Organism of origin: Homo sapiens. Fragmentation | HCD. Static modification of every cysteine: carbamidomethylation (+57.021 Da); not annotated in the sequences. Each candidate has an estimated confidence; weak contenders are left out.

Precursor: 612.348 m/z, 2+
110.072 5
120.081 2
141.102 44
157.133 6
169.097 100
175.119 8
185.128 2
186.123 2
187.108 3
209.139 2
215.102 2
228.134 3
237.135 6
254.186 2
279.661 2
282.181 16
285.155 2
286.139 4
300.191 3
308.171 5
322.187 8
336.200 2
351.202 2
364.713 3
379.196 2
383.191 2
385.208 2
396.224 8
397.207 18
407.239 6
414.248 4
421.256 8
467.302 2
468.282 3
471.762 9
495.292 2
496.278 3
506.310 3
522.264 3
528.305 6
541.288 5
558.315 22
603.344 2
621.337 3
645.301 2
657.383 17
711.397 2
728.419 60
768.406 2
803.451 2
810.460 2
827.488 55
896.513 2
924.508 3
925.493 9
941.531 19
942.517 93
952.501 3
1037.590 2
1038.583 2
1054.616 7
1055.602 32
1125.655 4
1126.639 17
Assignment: PAIN(deam)VAVHVFR (prob. 0.99)
Modifications: deamidation on N4
Elemental formula: C57H90N16O14
Matched intensity: 88%
Backbone bonds with an ion: 10 of 10
Protein: Transthyretin (TTR, P02766)
Species: Homo sapiens
Neutral mass: 1222.681 Da
Order not shown by the fragments: none
Assigned peaks: y1 at 175.119, y2 at 322.187, y3 at 421.256, y4 at 558.315, y5 at 657.383, y6 at 728.419, y6(2+) at 364.713, y7 at 827.488, y7(2+) at 414.248, y8 at 942.517, y8(2+) at 471.762, y9 at 1055.602, y9(2+) at 528.305, y10 at 1126.639, b2 at 169.097, b3 at 282.181, b4 at 397.207, b5 at 496.278, y4-17 at 541.288, y6-17 at 711.397, y7-17 at 810.460, y8-17 at 925.493, y9-17 at 1038.583, b4-18 at 379.196, a2 at 141.102, a3 at 254.186, a5 at 468.282, precursor-18(2+) at 603.344, internal-AI-28 at 157.133, internal-AI at 185.128, internal-N(deam)V-28 at 187.108, internal-VH-28 at 209.139, internal-N(deam)V at 215.102, internal-VH at 237.135, internal-N(deam)VA at 286.139, internal-AVH at 308.171, internal-VHV at 336.200, internal-N(deam)VAV at 385.208, internal-VAVH at 407.239, imm H at 110.072, imm F at 120.081